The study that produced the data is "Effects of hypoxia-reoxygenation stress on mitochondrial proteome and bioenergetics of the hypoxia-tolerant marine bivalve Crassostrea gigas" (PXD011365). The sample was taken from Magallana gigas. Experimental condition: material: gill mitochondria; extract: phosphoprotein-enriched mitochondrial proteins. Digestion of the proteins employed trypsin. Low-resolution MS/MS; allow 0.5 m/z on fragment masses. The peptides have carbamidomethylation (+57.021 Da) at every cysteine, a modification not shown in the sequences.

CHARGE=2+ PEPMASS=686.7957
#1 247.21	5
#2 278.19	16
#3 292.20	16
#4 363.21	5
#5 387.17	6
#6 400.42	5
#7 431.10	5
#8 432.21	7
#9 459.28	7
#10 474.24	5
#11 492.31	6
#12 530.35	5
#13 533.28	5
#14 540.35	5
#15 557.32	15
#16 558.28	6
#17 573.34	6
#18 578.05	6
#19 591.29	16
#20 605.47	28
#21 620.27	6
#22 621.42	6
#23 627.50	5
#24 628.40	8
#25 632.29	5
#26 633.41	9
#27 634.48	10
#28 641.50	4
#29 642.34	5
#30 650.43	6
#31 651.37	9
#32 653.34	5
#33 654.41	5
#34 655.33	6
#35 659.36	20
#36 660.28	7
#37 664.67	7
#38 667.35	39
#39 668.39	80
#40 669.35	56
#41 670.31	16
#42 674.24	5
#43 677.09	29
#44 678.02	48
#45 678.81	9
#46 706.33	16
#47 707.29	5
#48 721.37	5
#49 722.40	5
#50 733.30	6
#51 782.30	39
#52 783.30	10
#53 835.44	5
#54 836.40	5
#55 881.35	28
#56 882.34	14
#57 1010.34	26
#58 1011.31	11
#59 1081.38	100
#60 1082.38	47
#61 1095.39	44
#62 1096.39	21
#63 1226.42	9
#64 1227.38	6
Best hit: YKAEVDCDNMK
Est. probability: 98%
Lower-ranked matches: nothing close
Elemental formula: C56H89N15O21S2
Theoretical neutral mass: 1371.5799 Da
Precursor mass error: -2.2 ppm
Share of listed intensity explained: 57%
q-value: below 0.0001
Precursor neutral mass: 1371.577 Da
Residues whose order the peaks leave open: C7-N9
Ion assignments: y2+ 278.19, b2+ 292.20, b3+ 363.21, b4-H2O+ 474.24, b4+ 492.31, b5-H2O+ 573.34, b5+ 591.29, y10++ 605.47, y5+ 667.35, parent-H2O++ 678.02, b6+ 706.33, b6+ 13C 707.29, y6+ 782.30, y6+ 13C 783.30, y7+ 881.35, y7+ 13C 882.34, y8+ 1010.34, y8+ 13C 1011.31, y9+ 1081.38, y9+ 13C 1082.38, b9+ 1095.39, b9+ 13C 1096.39, b10+ 1226.42, b10+ 13C 1227.38